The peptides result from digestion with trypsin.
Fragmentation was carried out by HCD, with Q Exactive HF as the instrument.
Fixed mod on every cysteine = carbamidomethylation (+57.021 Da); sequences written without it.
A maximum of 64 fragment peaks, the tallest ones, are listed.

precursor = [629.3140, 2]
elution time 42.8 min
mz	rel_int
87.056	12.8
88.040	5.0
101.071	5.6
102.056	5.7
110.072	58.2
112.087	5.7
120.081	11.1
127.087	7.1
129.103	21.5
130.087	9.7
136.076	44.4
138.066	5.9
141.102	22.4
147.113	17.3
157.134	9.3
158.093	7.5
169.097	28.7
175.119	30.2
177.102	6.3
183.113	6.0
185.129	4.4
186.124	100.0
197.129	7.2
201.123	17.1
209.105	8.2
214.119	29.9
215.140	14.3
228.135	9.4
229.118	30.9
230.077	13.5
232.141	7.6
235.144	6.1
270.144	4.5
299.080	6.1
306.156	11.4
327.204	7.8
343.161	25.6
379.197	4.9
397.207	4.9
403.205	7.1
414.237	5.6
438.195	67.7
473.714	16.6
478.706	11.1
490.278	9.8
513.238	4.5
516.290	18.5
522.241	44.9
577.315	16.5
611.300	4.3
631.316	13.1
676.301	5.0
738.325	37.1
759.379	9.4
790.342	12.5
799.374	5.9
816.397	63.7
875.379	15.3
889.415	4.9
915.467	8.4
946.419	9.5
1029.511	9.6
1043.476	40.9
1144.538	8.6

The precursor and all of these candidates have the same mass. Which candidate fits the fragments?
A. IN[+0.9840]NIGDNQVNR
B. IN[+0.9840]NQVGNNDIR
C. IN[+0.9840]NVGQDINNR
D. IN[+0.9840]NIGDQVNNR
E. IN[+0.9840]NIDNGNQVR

C, sequence IN[+0.9840]NVGQDINNR.

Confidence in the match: confident, 99%
Fragment ions:
ion	m/z
N immonium	87.056
D immonium	88.040
Q immonium	101.071
R-NH3 immonium	112.087
y1-NH3	158.093
y1	175.119
a2	201.123
b2	229.118
b3	343.161
y3	403.205
y4	516.290
y5	631.316
y6	759.379
y7-NH3	799.374
y7	816.397
y8	915.467
y9	1029.511
y10	1144.538